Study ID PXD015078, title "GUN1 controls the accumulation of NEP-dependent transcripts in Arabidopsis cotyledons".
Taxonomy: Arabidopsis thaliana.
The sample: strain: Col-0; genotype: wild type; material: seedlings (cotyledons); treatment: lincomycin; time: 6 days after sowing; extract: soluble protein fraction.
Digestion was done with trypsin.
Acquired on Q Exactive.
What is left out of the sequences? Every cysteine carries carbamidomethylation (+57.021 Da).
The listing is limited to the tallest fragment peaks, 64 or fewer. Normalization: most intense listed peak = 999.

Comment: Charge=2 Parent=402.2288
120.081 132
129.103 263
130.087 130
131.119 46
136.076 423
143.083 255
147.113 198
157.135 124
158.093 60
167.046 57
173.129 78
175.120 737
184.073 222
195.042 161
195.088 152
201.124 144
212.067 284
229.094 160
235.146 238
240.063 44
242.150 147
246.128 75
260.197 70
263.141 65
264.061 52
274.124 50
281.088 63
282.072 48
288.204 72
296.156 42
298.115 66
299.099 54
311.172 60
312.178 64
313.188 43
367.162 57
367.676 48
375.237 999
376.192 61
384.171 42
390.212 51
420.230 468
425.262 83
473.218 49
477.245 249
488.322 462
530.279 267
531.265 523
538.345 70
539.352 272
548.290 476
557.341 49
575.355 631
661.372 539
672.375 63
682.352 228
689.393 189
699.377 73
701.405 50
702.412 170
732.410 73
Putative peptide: AAIQCLK (99%)
PTMs: only the fixed ones | Elemental formula: C34H62N10O10S | Theoretical neutral mass: 802.4371 Da | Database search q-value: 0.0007 | Neutral mass: 802.443 Da
Peaks accounted for: 129.10 = y(1)-18 | 130.09 = y(1)-17 | 143.08 = b(2) | 147.11 = y(1) | 260.20 = y(2) | 313.19 = int. AIQ | 420.23 = y(3) | 473.22 = int. AIQC | 530.28 = y(4)-18 | 531.27 = y(4)-17 | 548.29 = y(4) | 661.37 = y(5) | 732.41 = y(6)